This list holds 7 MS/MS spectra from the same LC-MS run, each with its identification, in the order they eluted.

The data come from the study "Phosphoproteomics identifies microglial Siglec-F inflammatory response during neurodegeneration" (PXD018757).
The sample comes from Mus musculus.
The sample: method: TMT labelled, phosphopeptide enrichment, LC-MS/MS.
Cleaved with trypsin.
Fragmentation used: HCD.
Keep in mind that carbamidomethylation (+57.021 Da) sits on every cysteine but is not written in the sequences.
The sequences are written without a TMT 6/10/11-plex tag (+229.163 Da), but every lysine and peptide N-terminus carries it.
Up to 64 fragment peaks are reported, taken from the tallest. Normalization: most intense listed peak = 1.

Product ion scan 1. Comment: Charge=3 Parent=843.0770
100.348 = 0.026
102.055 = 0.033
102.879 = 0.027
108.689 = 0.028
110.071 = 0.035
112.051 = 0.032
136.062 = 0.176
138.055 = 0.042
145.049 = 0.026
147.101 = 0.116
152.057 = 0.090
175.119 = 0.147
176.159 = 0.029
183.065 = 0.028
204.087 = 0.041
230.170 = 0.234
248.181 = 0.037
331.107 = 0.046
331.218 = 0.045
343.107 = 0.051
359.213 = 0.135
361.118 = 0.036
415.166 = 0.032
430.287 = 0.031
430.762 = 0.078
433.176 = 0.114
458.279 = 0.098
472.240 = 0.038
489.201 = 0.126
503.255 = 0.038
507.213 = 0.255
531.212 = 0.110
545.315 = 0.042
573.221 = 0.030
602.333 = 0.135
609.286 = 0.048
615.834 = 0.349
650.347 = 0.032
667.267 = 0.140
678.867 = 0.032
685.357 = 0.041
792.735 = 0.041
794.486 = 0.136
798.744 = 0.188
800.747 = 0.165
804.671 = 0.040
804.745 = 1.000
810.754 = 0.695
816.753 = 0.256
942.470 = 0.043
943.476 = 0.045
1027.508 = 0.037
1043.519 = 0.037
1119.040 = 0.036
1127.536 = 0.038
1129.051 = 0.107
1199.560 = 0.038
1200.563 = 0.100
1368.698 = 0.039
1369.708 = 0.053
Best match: EVSGPNETSS[Phospho]PGSEKPSGSR
Reliability: 0.95
Other contenders: none
Modifications: phosphorylation on S10; Mass error: +3.4 ppm; Source protein: SRC kinase signaling inhibitor 1 (Srcin1, Q9QWI6); Location: 1213-1232; Order not fixed by the main ion series: P5-E7, S9-S10, P11-E14, P16-S19
Annotation:
mz,ion
102.055,immonium E
175.119,y1
230.170,whole tag
331.218,a1
359.213,b1
430.287,a2
430.762,y6++
458.279,b2
503.255,y5
545.315,b3
602.333,b4
615.834,y10++
650.347,y11-H3PO4++
942.470,b7
943.476,b7 13C
1043.519,b8

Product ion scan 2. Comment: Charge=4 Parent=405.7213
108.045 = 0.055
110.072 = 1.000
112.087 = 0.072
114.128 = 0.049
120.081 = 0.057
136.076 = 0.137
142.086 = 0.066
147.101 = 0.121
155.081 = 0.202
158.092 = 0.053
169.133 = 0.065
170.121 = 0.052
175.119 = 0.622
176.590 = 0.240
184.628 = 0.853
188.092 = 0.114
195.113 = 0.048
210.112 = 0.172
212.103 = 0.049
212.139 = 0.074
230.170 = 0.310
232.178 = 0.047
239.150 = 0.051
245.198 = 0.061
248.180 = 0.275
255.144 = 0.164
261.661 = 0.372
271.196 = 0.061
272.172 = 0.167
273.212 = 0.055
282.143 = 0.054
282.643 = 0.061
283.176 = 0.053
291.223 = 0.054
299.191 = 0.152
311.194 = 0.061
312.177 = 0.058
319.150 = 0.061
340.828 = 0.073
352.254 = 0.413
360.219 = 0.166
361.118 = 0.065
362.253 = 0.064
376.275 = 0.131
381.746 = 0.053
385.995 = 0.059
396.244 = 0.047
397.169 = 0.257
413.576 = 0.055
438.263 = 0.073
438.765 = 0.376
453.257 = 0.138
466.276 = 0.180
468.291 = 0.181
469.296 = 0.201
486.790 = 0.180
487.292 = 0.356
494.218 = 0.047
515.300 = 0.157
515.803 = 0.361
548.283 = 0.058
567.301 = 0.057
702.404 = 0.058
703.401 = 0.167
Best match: S[Phospho]PPGPGVPRPPPR
Reliability: 0.99
Other contenders: none
Modifications: phosphorylation on S1; Mass error: +0.8 ppm; Source protein: Transmembrane protein 163 (Tmem163, Q8C996); Location: 11-23; Order not fixed by the main ion series: G6-V7, P8-R9
Annotation:
mz,ion
112.087,immonium R-NH3
158.092,y1-NH3
175.119,y1
212.103,GPG internal
230.170,whole tag
255.144,y2-NH3
272.172,y2
360.219,y6++
396.244,b2-H3PO4
397.169,b1
438.263,y8++
466.276,y4
486.790,y9++
494.218,b2
515.300,y10++
702.404,y6-NH3

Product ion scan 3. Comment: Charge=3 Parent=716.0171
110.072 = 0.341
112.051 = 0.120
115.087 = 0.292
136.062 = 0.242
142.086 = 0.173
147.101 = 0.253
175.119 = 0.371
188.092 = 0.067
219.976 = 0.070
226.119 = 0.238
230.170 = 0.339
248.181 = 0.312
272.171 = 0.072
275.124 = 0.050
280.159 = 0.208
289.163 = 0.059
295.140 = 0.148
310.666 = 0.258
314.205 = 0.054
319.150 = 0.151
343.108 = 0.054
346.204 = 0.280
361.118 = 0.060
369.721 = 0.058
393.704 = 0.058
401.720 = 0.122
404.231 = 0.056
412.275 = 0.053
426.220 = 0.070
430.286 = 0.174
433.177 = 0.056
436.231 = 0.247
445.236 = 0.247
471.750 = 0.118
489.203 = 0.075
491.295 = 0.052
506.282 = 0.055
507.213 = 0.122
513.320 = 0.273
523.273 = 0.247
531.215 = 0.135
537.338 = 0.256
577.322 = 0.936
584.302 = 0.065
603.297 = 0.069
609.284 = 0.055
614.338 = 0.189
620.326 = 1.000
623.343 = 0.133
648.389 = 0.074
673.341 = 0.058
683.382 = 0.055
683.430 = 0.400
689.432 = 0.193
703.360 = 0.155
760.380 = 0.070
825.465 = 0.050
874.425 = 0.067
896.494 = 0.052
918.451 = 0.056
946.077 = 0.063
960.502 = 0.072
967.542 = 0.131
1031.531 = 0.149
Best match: LSM[Oxidation]PQSAAVNTT[Phospho]PPHNR
Reliability: 0.98
Other contenders: none
Modifications: oxidation on M3 and phosphorylation on T12; Mass error: +2.5 ppm; Source protein: Ral GTPase-activating protein subunit beta (Ralgapb, Q8BQZ4); Location: 368-384; Order not fixed by the main ion series: L1-S2, P4-A7, V9-T12
Annotation:
mz,ion
110.072,immonium H
175.119,y1
230.170,whole tag
289.163,y2
310.666,y5++
412.275,b2-H2O
426.220,y3
430.286,b2
513.320,b3-CH4SO
523.273,y4
577.322,b3
603.297,y5-NH3
620.326,y5
703.360,y6-H3PO4
825.465,b6-CH4SO
918.451,y8-H3PO4
960.502,b7
967.542,b8-CH4SO
1031.531,b8

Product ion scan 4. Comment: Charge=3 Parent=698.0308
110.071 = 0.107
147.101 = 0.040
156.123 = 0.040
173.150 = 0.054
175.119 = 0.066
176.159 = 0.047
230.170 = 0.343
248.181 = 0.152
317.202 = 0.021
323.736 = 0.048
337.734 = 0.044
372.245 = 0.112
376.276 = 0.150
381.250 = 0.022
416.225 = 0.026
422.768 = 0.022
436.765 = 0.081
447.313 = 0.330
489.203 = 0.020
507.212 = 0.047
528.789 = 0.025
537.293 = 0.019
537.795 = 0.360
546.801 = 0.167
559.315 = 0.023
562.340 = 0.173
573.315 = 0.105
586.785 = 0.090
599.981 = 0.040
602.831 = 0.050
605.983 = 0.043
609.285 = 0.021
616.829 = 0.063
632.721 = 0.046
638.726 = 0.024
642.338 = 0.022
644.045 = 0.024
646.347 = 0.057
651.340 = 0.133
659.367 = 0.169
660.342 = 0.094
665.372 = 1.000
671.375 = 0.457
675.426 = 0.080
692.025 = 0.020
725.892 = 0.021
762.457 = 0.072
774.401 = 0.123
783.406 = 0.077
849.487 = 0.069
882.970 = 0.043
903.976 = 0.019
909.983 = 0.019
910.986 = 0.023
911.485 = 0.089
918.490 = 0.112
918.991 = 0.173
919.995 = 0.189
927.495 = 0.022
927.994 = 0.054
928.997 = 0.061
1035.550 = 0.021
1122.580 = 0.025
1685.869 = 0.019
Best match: SKS[Phospho]ESDASSLDAK
Reliability: 0.95
Other contenders: none
Modifications: phosphorylation on S3; Mass error: +0.0 ppm; Source protein: Ankyrin-2 (Ank2, Q8C8R3); Location: 3341-3353; Order not fixed by the main ion series: S3-E4
Annotation:
mz,ion
230.170,whole tag
317.202,b1
337.734,b2++
372.245,b3-H3PO4++
376.276,y1
436.765,b4-H3PO4++
447.313,y2
537.795,b6-H3PO4++
562.340,y3
573.315,b7-H3PO4++
586.785,b6++
616.829,b8-H3PO4++
660.342,b9-H3PO4++
665.372,parent-H3PO4+++
675.426,y4
692.025,parent-H2O+++
762.457,y5
774.401,b11-H3PO4++
849.487,y6
1035.550,y8
1122.580,y9

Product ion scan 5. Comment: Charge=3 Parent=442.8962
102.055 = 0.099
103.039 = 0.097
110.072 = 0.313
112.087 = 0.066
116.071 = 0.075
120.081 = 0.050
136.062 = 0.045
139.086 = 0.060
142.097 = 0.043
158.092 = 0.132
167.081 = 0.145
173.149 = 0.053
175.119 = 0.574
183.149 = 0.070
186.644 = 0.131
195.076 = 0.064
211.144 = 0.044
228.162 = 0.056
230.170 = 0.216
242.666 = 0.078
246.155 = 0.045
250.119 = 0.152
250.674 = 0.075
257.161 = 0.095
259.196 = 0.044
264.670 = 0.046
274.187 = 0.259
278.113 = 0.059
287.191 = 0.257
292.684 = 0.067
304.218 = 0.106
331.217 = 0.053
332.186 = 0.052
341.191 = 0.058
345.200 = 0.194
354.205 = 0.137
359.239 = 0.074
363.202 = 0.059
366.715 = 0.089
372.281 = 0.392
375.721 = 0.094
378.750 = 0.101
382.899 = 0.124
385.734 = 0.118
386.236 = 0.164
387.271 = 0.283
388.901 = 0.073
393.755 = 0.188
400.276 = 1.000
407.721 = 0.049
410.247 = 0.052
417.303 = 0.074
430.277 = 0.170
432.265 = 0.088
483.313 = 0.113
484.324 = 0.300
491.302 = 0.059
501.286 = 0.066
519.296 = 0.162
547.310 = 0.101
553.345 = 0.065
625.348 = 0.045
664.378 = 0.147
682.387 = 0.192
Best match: GIM[Oxidation]ES[Phospho]PIVR
Reliability: 0.99
Other contenders: none
Modifications: oxidation on M3 and phosphorylation on S5; Mass error: +3.8 ppm; Source protein: MAGUK p55 subfamily member 2 (Mpp2, Q9WV34); Location: 38-46; Order not fixed by the main ion series: E4-S5
Annotation:
mz,ion
102.055,immonium E
112.087,immonium R-NH3
158.092,y1-NH3
175.119,y1
183.149,PI-CO internal
211.144,PI internal
230.170,whole tag
242.666,y4++
257.161,y2-NH3
259.196,a1
274.187,y2
287.191,b1
372.281,a2
387.271,y3
400.276,b2
483.313,b3-CH4SO
484.324,y4
547.310,b3
553.345,y5-H3PO4
682.387,y6-H3PO4

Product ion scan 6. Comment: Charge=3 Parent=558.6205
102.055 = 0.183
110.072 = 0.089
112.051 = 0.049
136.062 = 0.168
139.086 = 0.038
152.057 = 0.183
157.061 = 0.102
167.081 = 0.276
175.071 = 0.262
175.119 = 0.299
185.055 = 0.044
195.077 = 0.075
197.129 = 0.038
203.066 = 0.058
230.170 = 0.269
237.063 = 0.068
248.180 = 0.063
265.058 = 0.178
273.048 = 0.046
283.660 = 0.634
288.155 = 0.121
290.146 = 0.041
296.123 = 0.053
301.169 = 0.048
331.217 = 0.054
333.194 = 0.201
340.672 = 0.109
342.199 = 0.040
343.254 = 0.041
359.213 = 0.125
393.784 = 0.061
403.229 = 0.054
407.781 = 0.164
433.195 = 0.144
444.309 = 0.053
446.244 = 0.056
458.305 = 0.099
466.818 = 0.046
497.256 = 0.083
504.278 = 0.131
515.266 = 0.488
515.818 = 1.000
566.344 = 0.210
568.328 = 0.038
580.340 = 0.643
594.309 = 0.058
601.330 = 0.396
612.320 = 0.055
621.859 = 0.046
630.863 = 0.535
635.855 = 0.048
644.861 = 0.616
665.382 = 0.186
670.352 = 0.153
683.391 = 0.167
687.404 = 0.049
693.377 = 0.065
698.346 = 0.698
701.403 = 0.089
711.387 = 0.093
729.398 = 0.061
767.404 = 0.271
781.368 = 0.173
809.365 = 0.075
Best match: LNKTDEEIS[Phospho]S
Reliability: 0.85
Other contenders: LNKTDEEISS[Phospho] (prob. 0.10)
The doubt is over which residue is modified.
Modifications: phosphorylation on S9; Mass error: +4.2 ppm; Source protein: Syntaxin-binding protein 1 (Stxbp1, O08599); Location: 585-594; Order not fixed by the main ion series: N2-K3, S9-S10
Annotation, assuming the first:
mz,ion
102.055,immonium E
175.071,y2-H3PO4
230.170,whole tag
273.048,y2
288.155,y3-H3PO4
343.254,b1
407.781,b3++
458.305,b4++
515.818,b5++
580.340,b6++
635.855,b7-H2O++
644.861,b7++
701.403,b8++

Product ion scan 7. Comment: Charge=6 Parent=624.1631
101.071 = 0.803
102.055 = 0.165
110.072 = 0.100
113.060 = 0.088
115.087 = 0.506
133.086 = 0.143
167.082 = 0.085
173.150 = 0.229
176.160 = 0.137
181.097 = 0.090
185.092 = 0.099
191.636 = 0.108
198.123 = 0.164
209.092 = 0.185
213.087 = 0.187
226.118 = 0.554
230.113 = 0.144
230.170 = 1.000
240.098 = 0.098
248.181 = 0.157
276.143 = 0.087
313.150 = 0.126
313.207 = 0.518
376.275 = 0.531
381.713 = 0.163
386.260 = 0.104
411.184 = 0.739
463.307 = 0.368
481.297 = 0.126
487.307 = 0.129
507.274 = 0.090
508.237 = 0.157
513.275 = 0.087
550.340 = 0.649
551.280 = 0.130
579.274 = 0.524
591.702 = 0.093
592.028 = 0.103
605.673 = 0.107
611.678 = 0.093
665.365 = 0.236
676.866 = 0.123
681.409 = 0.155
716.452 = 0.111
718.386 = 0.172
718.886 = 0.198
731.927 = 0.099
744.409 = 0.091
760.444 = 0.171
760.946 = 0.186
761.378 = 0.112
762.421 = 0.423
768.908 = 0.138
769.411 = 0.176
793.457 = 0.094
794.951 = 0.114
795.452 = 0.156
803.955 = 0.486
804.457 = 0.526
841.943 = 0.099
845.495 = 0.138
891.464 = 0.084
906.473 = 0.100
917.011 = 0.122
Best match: T[Phospho]PALS[Phospho]PQRPLTTQQPQSGTLKEPDSSK
Reliability: 0.99
Other contenders: none
Modifications: phosphorylation on T1 and phosphorylation on S5; Mass error: +3.9 ppm; Source protein: Synapsin-2 (Syn2, Q64332); Location: 422-448; Order not fixed by the main ion series: L4-Q16, L20-K21
Annotation:
mz,ion
101.071,immonium Q
102.055,immonium E
185.092,PD-CO internal
198.123,PQ-CO internal
213.087,PD internal
226.118,PQ internal
230.113,TQ internal
230.170,whole tag
313.150,PQS internal
376.275,y1
381.713,y5++
411.184,b1
463.307,y2
481.297,b3-H3PO4
487.307,KE internal
508.237,b2
550.340,y3
551.280,a3
579.274,b3
665.365,y4
676.866,b10-H3PO4++
681.409,y8++
731.927,y9++
744.409,y5-H2O
760.444,y10++
760.946,y10++ 13C
761.378,b5-H3PO4
762.421,y5
794.951,y11-H2O++
795.452,y11-H2O++ 13C
803.955,y11++
804.457,y11++ 13C
841.943,b13-H3PO4++
891.464,y6